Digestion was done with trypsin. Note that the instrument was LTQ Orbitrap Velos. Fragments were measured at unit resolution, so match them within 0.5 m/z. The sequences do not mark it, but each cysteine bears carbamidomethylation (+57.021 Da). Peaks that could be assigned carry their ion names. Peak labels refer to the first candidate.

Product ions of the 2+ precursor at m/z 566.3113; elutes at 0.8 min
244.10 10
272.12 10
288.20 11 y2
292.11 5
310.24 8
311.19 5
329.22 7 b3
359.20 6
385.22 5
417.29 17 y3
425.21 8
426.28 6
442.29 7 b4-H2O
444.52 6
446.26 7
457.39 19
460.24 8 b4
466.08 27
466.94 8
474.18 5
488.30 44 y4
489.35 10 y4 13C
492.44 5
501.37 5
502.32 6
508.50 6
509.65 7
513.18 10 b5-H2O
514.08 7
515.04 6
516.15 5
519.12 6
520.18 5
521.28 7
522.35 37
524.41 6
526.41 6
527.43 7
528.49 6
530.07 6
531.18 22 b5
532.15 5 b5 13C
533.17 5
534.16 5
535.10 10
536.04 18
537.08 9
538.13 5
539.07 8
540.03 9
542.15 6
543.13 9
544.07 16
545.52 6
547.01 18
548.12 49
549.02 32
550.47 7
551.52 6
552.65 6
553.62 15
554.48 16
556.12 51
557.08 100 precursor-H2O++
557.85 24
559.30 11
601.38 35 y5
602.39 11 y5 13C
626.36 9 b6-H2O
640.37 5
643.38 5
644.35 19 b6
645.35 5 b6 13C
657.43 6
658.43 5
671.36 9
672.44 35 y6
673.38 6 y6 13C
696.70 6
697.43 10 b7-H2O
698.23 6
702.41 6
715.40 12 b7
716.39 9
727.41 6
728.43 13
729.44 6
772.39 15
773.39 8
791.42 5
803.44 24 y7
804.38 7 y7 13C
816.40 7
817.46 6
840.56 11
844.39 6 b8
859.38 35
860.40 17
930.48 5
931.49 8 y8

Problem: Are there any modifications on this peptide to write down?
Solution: No, none to report.

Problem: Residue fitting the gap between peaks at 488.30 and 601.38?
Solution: The match is leucine or isoleucine (L/I): gap 113.08, residue mass 113.08.

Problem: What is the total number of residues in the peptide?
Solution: Length: 10 residues.

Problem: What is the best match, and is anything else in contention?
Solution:
- LSQMAIAELR 99%

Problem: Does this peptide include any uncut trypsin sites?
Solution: Zero.